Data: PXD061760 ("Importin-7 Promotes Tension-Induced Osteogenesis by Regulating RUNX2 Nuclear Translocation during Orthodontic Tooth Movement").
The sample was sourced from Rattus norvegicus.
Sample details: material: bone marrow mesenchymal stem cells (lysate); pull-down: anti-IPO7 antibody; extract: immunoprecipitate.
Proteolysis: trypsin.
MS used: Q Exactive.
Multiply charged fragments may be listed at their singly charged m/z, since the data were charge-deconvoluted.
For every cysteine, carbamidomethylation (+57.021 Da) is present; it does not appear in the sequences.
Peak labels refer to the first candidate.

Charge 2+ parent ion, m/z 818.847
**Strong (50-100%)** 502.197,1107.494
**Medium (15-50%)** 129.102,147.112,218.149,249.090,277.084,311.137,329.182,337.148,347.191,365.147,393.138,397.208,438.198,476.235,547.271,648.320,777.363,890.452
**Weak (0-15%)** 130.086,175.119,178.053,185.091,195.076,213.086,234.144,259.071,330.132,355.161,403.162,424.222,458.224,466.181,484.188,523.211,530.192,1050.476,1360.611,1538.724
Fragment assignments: 147.112 = y1, 218.149 = y2, 347.191 = y3, 476.235 = y4, 547.271 = y5, 648.320 = y6, 777.363 = y7, 890.452 = y8, 1050.476 = y9, 1107.494 = y10, 1360.611 = y13, 277.084 = b2, 530.192 = b5, 129.102 = y1-H2O, 130.086 = y1-NH3, 329.182 = y3-H2O, 458.224 = y4-H2O, 213.086 = b2-CH4SO, 259.071 = b2-H2O, 523.211 = b6-CH4SO, 249.090 = a2, 502.197 = a5, 311.137 = int. D(-18.01)GVG, 330.132 = int. AEE, 403.162 = int. CLE
Ranking:
#1 M(+15.99)ED(-18.01)GVGCLETAEEAK	probable
Molecular formula: C65H105N17O28S2 | Monoisotopic mass: 1635.6756 Da | Intensity explained: 72% | Bonds covered: 11 of 14 | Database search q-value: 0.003 | Protein: Myosin-9 (Myh9, Q62812)